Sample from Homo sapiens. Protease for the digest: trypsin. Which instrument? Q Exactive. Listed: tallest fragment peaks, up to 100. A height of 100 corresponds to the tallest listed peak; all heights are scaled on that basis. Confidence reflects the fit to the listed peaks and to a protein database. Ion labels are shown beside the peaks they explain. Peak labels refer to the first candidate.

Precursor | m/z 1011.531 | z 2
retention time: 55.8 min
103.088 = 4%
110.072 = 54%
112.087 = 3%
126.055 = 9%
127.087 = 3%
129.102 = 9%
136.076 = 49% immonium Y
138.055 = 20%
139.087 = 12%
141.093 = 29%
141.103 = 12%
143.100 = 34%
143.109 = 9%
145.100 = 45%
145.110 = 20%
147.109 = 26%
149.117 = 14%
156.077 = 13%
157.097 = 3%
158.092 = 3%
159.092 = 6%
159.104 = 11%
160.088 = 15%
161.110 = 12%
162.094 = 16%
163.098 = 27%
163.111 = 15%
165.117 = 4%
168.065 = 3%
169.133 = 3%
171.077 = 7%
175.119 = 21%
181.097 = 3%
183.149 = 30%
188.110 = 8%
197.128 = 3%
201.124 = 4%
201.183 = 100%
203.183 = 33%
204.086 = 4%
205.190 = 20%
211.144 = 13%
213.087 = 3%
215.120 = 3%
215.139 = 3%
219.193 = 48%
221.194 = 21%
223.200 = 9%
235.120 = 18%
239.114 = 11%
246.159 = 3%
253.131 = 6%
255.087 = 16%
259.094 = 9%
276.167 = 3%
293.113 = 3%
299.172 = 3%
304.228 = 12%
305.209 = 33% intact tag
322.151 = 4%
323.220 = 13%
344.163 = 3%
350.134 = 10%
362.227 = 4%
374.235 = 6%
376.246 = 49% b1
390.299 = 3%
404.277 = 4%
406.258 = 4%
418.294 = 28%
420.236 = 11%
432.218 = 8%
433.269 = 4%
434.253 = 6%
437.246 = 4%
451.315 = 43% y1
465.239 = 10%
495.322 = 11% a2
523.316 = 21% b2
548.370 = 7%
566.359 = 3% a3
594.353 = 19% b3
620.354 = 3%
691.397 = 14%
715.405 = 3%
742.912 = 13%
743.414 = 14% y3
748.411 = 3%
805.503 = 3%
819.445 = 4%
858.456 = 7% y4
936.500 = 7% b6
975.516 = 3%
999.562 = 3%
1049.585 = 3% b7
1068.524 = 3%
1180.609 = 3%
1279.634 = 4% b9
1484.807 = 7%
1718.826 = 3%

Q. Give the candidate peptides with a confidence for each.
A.
- (itraq8)-AFALNDLDDYEK(itraq8), 99%

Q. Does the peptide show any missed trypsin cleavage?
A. None were missed.

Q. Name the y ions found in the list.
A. y1, y3 and y4.

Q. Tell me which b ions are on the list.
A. b1, b2, b3, b6, b7 and b9.